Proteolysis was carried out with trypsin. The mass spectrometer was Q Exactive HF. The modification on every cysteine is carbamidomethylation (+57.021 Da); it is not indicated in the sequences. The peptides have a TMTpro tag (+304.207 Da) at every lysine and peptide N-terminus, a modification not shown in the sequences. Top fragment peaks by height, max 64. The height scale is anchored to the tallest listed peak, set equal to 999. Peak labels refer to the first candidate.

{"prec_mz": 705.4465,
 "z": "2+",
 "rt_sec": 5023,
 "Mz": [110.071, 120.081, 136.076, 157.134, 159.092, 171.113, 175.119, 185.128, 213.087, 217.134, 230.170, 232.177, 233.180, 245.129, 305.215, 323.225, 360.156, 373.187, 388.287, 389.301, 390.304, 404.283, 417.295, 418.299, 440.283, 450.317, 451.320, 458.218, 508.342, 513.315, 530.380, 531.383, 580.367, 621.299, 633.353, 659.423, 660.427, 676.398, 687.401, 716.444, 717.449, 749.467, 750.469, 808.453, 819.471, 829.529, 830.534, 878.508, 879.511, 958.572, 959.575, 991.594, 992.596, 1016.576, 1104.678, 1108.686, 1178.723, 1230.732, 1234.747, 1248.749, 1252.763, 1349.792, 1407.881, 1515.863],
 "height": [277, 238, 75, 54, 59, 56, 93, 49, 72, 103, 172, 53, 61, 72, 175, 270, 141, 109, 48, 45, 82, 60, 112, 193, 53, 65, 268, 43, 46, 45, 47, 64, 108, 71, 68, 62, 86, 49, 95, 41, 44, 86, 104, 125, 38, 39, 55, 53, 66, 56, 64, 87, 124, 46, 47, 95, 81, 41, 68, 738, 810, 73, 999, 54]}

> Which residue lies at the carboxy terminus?
K (lysine).

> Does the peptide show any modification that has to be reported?
Modifications to report: none.

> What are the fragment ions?
451.320 (y1), 580.367 (y2), 750.469 (y4), 879.511 (y5), 992.596 (y6), 418.299 (b1), 531.383 (b2), 660.427 (b3), 717.449 (b4), 830.534 (b5), 959.575 (b6), 390.304 (a1), 305.215 (cleaved tag)

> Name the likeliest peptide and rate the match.
1) ILEGLEK: 95%
2) LLEGIEK: 5%
I/L variants: identical fragment masses.

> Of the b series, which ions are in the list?
b1, b2, b3, b4, b5 and b6.

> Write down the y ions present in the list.
y1, y2, y4, y5 and y6.